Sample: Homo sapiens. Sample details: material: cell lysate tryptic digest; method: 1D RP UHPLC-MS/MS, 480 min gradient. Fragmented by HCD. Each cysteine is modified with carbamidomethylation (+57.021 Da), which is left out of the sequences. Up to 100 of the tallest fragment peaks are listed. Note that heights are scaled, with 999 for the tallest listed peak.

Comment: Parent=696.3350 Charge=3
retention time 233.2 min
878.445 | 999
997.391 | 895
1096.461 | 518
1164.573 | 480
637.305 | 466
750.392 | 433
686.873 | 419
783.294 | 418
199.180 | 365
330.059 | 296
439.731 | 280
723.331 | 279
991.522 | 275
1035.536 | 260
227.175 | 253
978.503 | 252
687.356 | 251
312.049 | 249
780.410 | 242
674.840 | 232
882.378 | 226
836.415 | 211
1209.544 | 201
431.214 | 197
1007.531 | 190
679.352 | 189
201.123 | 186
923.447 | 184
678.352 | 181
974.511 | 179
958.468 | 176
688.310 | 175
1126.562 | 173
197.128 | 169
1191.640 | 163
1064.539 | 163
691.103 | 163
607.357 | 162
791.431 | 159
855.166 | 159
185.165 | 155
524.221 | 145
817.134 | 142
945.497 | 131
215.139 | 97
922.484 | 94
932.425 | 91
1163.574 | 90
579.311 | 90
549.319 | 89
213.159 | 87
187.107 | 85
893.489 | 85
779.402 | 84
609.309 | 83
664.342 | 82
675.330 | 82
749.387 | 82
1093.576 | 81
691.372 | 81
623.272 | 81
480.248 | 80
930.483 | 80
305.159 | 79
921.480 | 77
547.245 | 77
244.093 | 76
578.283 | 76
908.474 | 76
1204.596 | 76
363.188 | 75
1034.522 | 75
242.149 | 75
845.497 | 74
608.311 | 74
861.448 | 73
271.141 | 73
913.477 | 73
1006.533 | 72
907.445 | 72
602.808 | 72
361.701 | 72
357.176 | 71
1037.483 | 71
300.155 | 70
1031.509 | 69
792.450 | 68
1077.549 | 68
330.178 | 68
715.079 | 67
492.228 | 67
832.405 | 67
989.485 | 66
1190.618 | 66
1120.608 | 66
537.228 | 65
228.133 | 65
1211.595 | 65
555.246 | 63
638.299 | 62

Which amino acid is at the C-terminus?
K = lysine.

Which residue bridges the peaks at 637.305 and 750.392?
Difference 113.087, in line with leucine or isoleucine (L/I) (residue mass 113.084).

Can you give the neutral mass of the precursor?
2085.983 Da = 3 × (m/z − 1.00728).

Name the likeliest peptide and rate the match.
#1 SANHNILQIVDVCMESEK (0.99)

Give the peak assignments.
878.445 is b8, 997.391 is y8, 1096.461 is y9, 637.305 is b6, 750.392 is b7, 783.294 is y6, 439.731 is b8^2+, 991.522 is b9, 882.378 is y7, 1209.544 is y10, 431.214 is b8-NH3^2+, 974.511 is b9-NH3, 524.221 is b5, 609.309 is a6, 623.272 is y5, 363.188 is y3, 492.228 is y4

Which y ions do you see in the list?
y3, y4, y5, y6, y7, y8, y9 and y10.

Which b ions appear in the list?
b5, b6, b7, b8 and b9.

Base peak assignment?
m/z 878.445 is identified as b8, representing the first 8 residues (SANHNILQ), charge 1+.